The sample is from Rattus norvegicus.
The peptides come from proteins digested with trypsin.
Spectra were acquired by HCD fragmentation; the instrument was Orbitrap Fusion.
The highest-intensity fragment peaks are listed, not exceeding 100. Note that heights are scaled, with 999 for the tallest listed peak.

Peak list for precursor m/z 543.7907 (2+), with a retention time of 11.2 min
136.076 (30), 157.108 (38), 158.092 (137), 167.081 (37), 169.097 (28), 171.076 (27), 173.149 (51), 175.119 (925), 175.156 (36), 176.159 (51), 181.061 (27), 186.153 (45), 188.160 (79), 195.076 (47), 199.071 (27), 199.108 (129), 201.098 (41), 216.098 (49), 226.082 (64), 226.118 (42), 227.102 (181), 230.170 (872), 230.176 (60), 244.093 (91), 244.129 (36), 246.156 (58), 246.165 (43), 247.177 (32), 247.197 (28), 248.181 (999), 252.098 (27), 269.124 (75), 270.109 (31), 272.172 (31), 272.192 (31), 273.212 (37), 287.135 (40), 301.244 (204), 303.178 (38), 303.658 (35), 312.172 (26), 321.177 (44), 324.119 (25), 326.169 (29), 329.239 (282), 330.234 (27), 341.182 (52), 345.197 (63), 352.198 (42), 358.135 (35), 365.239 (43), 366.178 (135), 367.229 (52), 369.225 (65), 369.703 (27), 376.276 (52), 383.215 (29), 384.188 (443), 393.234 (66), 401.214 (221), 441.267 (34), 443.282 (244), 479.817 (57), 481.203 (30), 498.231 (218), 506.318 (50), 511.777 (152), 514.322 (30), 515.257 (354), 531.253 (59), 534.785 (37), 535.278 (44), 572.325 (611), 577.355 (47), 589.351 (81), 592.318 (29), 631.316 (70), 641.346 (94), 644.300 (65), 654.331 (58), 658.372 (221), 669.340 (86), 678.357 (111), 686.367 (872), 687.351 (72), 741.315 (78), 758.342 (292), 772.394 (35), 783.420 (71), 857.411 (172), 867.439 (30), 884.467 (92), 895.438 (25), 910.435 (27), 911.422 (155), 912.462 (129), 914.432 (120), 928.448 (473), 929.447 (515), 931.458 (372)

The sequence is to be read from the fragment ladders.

The uncharged mass of the precursor at m/z 543.7907 (2+) is 1085.567 Da.

Reading from the C-terminal end, the y series starts at water plus a proton (19.018):
y1 175.119: +156.101 = R
y3 401.214: +226.095 = possibly E + P
y4 515.257: +114.043 = N
y5 644.300: +129.043 = E
y6 758.342: +114.042 = N
Going from the last y ion to the whole peptide (MH+): 328.23 = V with the terminal +229.16

b series, read from the N-terminus, beginning at a proton (1.007):
b1 329.239: +328.232 = V with the terminal +229.16
b2 443.282: +114.043 = N
b3 572.325: +129.043 = E
b4 686.367: +114.042 = N
b5 783.420: +97.053 = P
b6 912.462: +129.042 = E
Final b -> MH+ less water: 156.10 = R

The spectrum is assigned to [TMT6plex]-VNENPER, calculated mass 1085.567 Da.

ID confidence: 0.99
Annotation: 175.119 = y1 | 230.170 = cleaved tag | 686.367 = b4 | 572.325 = b3 | 384.188 = y3-NH3 | 515.257 = y4 | 758.342 = y6 | 329.239 = b1 | 443.282 = b2 | 401.214 = y3 | 658.372 = a4 | 498.231 = y4-NH3 | 301.244 = a1 | 227.102 = int PE | 158.092 = y1-NH3 | 199.108 = int PE-CO | 912.462 = b6 | 884.467 = a6 | 244.093 = int NE | 669.340 = b4-NH3 | 741.315 = y6-NH3 | 783.420 = b5 | 644.300 = y5 | 226.082 = int NE-H2O | 216.098 = int NE-CO | 535.278 = precursor-NH3^2+ | 287.135 = y2-NH3 | 157.108 = y1-H2O | 534.785 = precursor-H2O^2+ | 358.135 = int NEN | 895.438 = b6-NH3